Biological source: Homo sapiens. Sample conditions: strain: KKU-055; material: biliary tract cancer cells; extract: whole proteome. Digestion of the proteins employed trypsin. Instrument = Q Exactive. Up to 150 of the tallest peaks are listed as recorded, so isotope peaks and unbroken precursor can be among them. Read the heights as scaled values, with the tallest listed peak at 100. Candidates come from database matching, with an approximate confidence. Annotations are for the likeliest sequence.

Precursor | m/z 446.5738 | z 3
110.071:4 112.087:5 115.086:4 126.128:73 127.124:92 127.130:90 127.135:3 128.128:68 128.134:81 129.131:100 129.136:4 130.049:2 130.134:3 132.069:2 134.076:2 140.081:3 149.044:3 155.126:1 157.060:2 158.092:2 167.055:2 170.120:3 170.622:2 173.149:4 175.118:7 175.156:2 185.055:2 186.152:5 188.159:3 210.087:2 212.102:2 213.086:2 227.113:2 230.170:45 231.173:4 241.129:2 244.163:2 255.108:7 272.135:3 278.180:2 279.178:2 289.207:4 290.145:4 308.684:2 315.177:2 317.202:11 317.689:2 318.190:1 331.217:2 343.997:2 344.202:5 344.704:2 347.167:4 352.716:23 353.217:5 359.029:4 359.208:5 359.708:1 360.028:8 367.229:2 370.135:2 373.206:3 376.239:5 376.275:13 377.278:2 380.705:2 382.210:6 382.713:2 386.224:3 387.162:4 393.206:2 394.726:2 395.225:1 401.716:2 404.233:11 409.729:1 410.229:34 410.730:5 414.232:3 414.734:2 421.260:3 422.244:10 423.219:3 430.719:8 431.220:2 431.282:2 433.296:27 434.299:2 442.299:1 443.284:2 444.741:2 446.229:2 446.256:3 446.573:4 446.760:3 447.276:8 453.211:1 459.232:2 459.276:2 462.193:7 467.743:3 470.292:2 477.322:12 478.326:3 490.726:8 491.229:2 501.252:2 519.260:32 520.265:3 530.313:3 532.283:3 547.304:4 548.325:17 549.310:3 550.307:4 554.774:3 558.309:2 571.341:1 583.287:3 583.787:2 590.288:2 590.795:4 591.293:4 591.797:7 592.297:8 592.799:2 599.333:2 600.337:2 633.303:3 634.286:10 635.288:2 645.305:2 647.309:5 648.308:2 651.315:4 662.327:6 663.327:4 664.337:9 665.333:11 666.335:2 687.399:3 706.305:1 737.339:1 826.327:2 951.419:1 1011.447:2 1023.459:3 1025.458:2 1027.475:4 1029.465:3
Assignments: 129.131 is reporter, 127.124 is reporter, 127.130 is reporter, 128.134 is reporter, 126.128 is reporter, 128.128 is reporter, 230.170 is tag ion, 410.229 is y5^2+, 519.260 is b3, 433.296 is y2, 352.716 is y4^2+, 548.325 is y3, 376.275 is y1, 404.233 is b2, 317.202 is b1, 634.286 is b4, 344.202 is y4-17^2+, 112.087 is immonium R-17, 376.239 is a2, 410.730 is y5^2+ isotope, 353.217 is y4^2+ isotope, 129.136 is reporter, 446.573 is parent^3+, 231.173 is tag ion isotope, 289.207 is a1, 387.162 is internal N[+0.9840]DR, 386.224 is b2-18, 467.743 is y6^2+, 530.313 is y3-18, 520.265 is b3 isotope, 687.399 is y4-17, 127.135 is reporter, 130.134 is reporter, 377.278 is y1 isotope, 459.232 is y6-17^2+, 344.704 is y4-17^2+ isotope, 434.299 is y2 isotope, 635.288 is b4 isotope, 401.716 is y5-17^2+, 501.252 is b3-18, 453.211 is b6^2+
Top candidate: [+229.1629]-SSN[+0.9840]DRDGK[+229.1629]
Confidence: high
Competing matches: -
Elemental formula: C48[13C]8H94N14[15N]2O21 | Monoisotopic mass: 1336.6989 Da | Precursor error: +0.5 ppm | Cleavages seen: 7 of 7 | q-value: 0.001 | From protein: Splicing regulatory glutamine/lysine-rich protein 1 (SREK1, Q8WXA9) | Residues: 441-448 | Taxon: Homo sapiens | Observed mass: 1336.700 Da | Stretches of unproven order: none